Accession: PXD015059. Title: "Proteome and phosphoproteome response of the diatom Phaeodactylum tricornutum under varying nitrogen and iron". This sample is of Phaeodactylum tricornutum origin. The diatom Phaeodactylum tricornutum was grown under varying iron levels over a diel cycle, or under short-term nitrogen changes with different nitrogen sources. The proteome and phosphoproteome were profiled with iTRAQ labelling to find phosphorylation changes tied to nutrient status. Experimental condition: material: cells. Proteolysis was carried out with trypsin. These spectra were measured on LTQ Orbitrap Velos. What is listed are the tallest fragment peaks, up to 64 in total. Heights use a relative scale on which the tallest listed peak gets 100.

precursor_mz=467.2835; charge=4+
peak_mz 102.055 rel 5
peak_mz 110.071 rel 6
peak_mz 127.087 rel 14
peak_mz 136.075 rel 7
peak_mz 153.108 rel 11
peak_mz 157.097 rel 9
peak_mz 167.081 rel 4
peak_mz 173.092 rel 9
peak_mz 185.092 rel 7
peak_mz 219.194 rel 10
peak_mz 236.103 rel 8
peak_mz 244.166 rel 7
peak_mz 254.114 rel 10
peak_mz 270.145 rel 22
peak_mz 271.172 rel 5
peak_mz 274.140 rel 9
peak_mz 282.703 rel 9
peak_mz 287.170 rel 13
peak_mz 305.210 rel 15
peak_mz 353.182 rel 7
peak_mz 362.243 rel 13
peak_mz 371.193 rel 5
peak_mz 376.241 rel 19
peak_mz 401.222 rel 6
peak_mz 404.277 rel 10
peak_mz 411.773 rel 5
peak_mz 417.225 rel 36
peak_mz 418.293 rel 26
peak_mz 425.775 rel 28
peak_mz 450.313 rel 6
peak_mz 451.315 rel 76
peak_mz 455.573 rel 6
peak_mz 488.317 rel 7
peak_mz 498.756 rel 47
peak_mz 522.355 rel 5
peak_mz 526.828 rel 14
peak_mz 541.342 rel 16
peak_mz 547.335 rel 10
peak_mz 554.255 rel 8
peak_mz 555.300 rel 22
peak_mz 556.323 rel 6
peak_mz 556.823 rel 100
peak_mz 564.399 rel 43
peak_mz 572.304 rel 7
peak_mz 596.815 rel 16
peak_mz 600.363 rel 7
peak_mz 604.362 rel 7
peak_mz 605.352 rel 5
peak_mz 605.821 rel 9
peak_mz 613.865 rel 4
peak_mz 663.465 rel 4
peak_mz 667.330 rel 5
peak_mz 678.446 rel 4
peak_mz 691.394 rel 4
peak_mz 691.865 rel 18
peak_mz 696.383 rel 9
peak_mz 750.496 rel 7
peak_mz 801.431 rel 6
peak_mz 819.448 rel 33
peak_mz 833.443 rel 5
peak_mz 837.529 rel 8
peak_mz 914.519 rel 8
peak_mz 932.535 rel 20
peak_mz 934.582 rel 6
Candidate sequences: {"(itraq8)-LEGSQLPSSVLK(itraq8)": "very high, 99%"}
Mods: an iTRAQ 8-plex tag on the N-terminus and an iTRAQ 8-plex tag on K12
Precursor error: -1.8 ppm
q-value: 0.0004
Species: Phaeodactylum tricornutum
Labelled peaks: 102.055 [immonium E], 274.140 [internal SSV], 282.703 [y2++], 305.210 [intact tag], 371.193 [internal PSSV], 418.293 [b1], 451.315 [y1], 547.335 [b2], 564.399 [y2], 604.362 [b3], 663.465 [y3], 691.394 [b4], 750.496 [y4], 801.431 [b5-H2O], 819.448 [b5], 837.529 [y5], 914.519 [b6-H2O], 932.535 [b6], 934.582 [y6]